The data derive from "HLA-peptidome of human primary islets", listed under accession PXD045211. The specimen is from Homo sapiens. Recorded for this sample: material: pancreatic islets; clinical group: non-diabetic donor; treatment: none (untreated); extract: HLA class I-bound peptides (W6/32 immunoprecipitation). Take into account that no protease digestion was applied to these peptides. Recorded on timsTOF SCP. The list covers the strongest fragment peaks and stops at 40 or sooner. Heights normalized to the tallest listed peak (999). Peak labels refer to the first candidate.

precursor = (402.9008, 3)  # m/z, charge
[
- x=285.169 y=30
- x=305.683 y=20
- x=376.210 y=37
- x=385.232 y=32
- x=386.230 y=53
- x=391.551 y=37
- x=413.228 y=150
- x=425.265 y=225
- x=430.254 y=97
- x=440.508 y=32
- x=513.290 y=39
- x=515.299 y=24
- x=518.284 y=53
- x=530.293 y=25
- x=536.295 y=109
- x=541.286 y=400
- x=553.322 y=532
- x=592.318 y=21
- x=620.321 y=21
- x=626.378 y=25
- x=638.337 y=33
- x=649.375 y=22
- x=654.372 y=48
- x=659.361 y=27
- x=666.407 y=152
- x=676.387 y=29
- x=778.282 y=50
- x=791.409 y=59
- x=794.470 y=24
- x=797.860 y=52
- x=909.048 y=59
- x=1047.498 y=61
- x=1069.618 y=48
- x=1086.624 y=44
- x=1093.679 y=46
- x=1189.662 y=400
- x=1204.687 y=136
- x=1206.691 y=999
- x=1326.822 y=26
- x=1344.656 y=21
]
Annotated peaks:
425.265 y3
553.322 y4
666.407 y5
794.470 y6
285.169 b2
413.228 b3
541.286 b4
654.372 b5
536.295 y4-NH3
649.375 y5-NH3
385.232 a3
513.290 a4
626.378 a5
1206.691 precursor
Candidate: RQQQLQHRL
Assignment confidence: 65%
Not ruled out: RQQQIQHRL (35%)
Measured neutral mass: 1205.681 Da